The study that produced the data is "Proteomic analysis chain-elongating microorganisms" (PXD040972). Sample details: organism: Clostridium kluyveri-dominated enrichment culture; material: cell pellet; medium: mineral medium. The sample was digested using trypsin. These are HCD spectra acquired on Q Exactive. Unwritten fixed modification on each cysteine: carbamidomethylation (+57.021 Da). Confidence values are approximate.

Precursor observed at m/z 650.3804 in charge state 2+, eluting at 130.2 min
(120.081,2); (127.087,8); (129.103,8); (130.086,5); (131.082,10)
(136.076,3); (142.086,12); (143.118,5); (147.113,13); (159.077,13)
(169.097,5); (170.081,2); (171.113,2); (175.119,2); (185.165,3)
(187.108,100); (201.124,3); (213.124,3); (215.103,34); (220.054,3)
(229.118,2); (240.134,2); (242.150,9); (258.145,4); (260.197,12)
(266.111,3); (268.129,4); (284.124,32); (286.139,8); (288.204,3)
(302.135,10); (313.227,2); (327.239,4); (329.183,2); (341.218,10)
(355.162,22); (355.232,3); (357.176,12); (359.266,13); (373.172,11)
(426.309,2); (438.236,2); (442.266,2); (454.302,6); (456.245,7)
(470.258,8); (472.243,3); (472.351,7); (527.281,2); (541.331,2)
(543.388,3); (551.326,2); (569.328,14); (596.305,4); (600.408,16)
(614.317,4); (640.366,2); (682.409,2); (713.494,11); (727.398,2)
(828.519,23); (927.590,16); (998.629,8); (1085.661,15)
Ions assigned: 147.113 (y1), 260.197 (y2), 359.266 (y3), 472.351 (y4), 543.388 (y5), 600.408 (y6), 713.494 (y7), 828.519 (y8), 927.590 (y9), 998.629 (y10), 1085.661 (y11), 215.103 (b2), 302.135 (b3), 373.172 (b4), 472.243 (b5), 129.103 (y1-H2O), 130.086 (y1-NH3), 284.124 (b3-H2O), 355.162 (b4-H2O), 187.108 (a2), 131.082 (internal SA-CO), 143.118 (internal AV-CO), 159.077 (internal SA), 171.113 (internal AV), 201.124 (internal DL-CO), 229.118 (internal DL), 240.134 (internal VSA-H2O), 242.150 (internal LGA), 258.145 (internal VSA), 286.139 (internal AVD), 341.218 (internal GAIV), 355.232 (internal LGAI), 357.176 (internal DLGA)
ID: DVSAVDLGAIVIK
P(correct): 99%
Elemental formula: C58H102N14O19; Monoisotopic mass: 1298.7446 Da; Error: +1.3 ppm; Explained intensity: 78%; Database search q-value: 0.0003; Measured neutral mass: 1298.746 Da